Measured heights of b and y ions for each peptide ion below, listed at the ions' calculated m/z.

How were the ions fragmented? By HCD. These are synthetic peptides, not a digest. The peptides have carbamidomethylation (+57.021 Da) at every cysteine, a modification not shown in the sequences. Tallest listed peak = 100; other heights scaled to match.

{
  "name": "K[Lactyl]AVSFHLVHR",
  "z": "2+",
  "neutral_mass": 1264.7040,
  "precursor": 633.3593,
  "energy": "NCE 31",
  "mass": [1091.600,994.558,954.541,895.490,855.472,808.458,661.389,605.329,533.301,524.330,497.783,411.246,371.698,371.229,331.198,312.178,303.168,272.160,175.119],
  "intensity": [2,48,13,51,2,1,22,8,6,13,10,15,7,45,100,24,5,25,41],
  "ion": ["b9","y8","b8","y7","b7","y6","y5","b5","y9 2+","y4","y8 2+","y3","b6 2+","b3","y5 2+","y2","b5 2+","b2","y1"]
}

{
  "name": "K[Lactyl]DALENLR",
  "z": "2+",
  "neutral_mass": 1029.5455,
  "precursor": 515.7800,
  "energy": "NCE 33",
  "mass": [830.437,715.410,644.373,629.314,531.289,500.271,402.246,387.187,316.150,315.161,288.203,175.119],
  "intensity": [86,100,37,1,39,2,17,36,29,6,11,39],
  "ion": ["y7","y6","y5","b5","y4","b4","y3","b3","b2","b5 2+","y2","y1"]
}

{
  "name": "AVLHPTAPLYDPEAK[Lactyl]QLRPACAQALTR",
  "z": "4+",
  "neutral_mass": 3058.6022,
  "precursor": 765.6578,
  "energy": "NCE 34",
  "mass": [1178.620,1063.594,999.015,962.504,900.530,690.393,638.340,619.356,589.814,421.256,394.227,284.197,175.119,171.113],
  "intensity": [37,8,47,26,66,83,23,9,11,40,9,6,100,10],
  "ion": ["b11","b10","y17 2+","b26 3+","b9","b7","b12 2+","b6","b11 2+","b4","b8 2+","b3","y1","b2"]
}

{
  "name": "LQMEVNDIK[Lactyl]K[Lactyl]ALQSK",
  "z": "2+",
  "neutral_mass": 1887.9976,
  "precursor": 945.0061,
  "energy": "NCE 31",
  "mass": [1775.921,1647.862,1527.809,1516.822,1414.725,1387.779,1288.711,1174.668,1143.571,1059.641,946.557,943.455,830.371,746.441,715.344,644.859,601.301,587.838,572.289,546.325,502.233,475.287,373.190,362.203,242.150,234.145,147.113],
  "intensity": [1,8,1,5,1,15,28,16,3,12,62,1,4,34,2,1,7,1,3,27,19,25,11,18,100,26,13],
  "ion": ["y14","y13","b12","y12","b11","y11","y10","y9","b9","y8","y7","b8","b7","y6","b6","y10 2+","b5","y9 2+","b9 2+","y5","b4","y4","b3","y3","b2","y2","y1"]
}

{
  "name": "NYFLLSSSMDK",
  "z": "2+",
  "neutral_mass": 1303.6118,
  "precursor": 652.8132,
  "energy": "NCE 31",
  "mass": [1190.576,1027.513,912.446,880.444,767.360,738.382,654.276,567.244,514.260,480.212,425.182,393.180,384.184,284.126,278.114,262.140,147.113],
  "intensity": [7,65,3,48,83,2,100,47,3,18,87,8,1,3,56,25,33],
  "ion": ["y10","y9","b8","y8","y7","b6","y6","y5","y9 2+","y4","b3","y3","y7 2+","y5 2+","b2","y2","y1"]
}

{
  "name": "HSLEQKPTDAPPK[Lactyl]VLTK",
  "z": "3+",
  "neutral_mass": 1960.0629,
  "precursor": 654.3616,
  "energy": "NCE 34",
  "mass": [1238.699,1141.646,1107.543,1040.599,925.572,912.509,854.535,800.920,757.482,751.386,723.378,619.853,595.283,554.275,518.757,467.225,427.771,410.719,361.245,338.182,248.160,225.098,147.113],
  "intensity": [41,19,13,16,23,13,100,10,45,15,18,11,21,8,9,19,25,8,11,18,22,45,41],
  "ion": ["y11","y10","b10","y9","y8","y16 2+","y7","b14 2+","y6","b13 2+","b6","y11 2+","b5","b10 2+","b9 2+","b4","y7 2+","b7 2+","y3","b3","y2","b2","y1"]
}

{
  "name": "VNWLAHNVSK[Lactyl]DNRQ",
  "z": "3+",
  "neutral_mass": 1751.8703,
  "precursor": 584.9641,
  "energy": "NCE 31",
  "mass": [1353.687,1240.603,1169.566,1032.507,934.489,918.464,835.421,827.408,819.396,803.908,770.387,732.363,721.378,677.347,668.836,620.805,611.322,584.319,532.247,516.757,513.282,459.736,418.214,417.220,410.201,400.198,366.685,303.178,214.119,147.076],
  "intensity": [1,3,2,10,1,5,1,10,17,1,14,6,4,9,2,9,1,100,10,1,3,1,2,12,2,7,1,1,16,2],
  "ion": ["y11","y10","y9","y8","b8","y7","b7","y13 2+","y6","b13 2+","y12 2+","y5","b6","y11 2+","b11 2+","y10 2+","b10 2+","b5","y4","y8 2+","b4","y7 2+","b7 2+","y3","y6 2+","b3","y5 2+","y2","b2","y1"]
}

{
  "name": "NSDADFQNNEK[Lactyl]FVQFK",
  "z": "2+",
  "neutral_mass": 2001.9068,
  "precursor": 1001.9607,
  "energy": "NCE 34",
  "mass": [1111.578,668.377,294.181,202.082,147.113],
  "intensity": [41,57,63,100,75],
  "ion": ["y8","y5","y2","b2","y1"]
}

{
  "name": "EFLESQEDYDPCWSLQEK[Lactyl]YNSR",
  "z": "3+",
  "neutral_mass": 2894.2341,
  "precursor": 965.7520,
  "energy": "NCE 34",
  "mass": [1196.591,1109.559,996.474,868.416,739.373,539.257,390.202,376.194,277.118,175.119],
  "intensity": [100,42,96,63,48,50,46,29,37,78],
  "ion": ["y9","y8","y7","y6","y5","y4","b3","y3","b2","y1"]
}

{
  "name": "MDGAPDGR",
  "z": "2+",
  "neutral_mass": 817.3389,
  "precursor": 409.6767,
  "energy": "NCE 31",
  "mass": [687.306,572.279,515.257,444.220,375.133,344.156,304.096,286.643,247.075,232.140,222.614,175.119],
  "intensity": [42,42,6,45,3,14,24,1,21,45,11,100],
  "ion": ["y7","y6","y5","y4","b4","y7 2+","b3","y6 2+","b2","y2","y4 2+","y1"]
}

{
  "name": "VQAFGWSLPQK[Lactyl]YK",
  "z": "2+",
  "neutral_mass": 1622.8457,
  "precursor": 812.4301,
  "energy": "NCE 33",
  "mass": [1477.747,1396.726,1325.689,1178.620,1121.599,935.520,848.488,735.404,698.867,689.341,638.351,561.303,510.292,310.176,299.171,228.134,147.113],
  "intensity": [4,17,13,29,11,32,15,100,3,6,3,5,18,6,37,60,13],
  "ion": ["b12","y11","y10","y9","y8","y7","y6","y5","y11 2+","b6","y4","y8 2+","y3","y2","b3","b2","y1"]
}

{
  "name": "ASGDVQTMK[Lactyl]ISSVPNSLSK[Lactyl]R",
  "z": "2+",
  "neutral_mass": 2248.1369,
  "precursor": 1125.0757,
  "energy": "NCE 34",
  "mass": [1819.958,1691.900,1590.852,1459.812,1259.695,1146.611,1059.579,990.456,972.547,873.479,662.383,659.299,575.351,558.252,462.267,375.235,331.125,175.119],
  "intensity": [6,19,18,31,38,65,20,5,8,100,5,5,3,5,8,4,13,16],
  "ion": ["y15","y14","y13","y12","y11","y10","y9","b9","y8","y7","y5","b7","y4","b6","y3","y2","b4","y1"]
}

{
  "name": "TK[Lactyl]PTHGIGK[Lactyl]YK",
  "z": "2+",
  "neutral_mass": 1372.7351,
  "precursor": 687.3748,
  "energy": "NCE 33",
  "mass": [1072.579,975.526,874.478,737.419,680.398,567.314,536.793,437.743,310.176,302.171,147.113],
  "intensity": [100,11,16,31,7,16,53,19,10,31,15],
  "ion": ["y9","y8","y7","y6","y5","y4","y9 2+","y7 2+","y2","b2","y1"]
}